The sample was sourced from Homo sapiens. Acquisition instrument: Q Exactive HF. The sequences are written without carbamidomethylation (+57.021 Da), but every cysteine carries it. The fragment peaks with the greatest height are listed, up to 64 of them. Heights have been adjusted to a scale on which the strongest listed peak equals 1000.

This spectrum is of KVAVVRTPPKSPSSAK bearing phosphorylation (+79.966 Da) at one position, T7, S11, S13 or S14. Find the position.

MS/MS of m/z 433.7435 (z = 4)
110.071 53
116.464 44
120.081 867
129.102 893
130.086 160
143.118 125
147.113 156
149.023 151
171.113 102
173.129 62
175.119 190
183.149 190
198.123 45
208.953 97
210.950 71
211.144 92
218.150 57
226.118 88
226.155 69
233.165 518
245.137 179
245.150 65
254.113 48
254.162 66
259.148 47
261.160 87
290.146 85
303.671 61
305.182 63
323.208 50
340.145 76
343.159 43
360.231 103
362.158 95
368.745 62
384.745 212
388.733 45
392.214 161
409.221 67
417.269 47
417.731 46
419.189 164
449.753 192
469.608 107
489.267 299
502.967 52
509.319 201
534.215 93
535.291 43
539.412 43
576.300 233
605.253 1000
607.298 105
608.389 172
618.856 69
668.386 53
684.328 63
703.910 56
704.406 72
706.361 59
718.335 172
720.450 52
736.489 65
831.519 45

The modification sits at T7, so the peptide is KVAVVRT[+79.9663]PPKSPSSAK. The signal assigned to b7++ at 417.731, y9++ at 449.753 and y6 at 576.300 is compatible with T7 and not with S11. y9++ at 449.753, y5 at 489.267 and y6 at 576.300 can be matched with the modification on T7, but not with it on S13. Take y9++ at 449.753, y5 at 489.267 and y6 at 576.300: this evidence fits T7 and not S14.

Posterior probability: 99%
Peak assignments: 129.102 is y1-H2O | 130.086 is y1-NH3 | 147.113 is y1 | 211.144 is b2-NH3 | 218.150 is y2 | 245.137 is y5++ | 305.182 is y3 | 323.208 is int. PPK | 343.159 is int. PSSA | 368.745 is b7-H3PO4++ | 392.214 is y4 | 409.221 is b7-NH3++ | 417.269 is b8-H3PO4++ | 417.731 is b7++ | 449.753 is y9++ | 489.267 is y5 | 535.291 is y15+++ | 576.300 is y6 | 618.856 is y12-H3PO4++ | 668.386 is y13-H3PO4++ | 703.910 is y14-H3PO4++ | 704.406 is y14-H3PO4++ iso1 | 736.489 is b7-H3PO4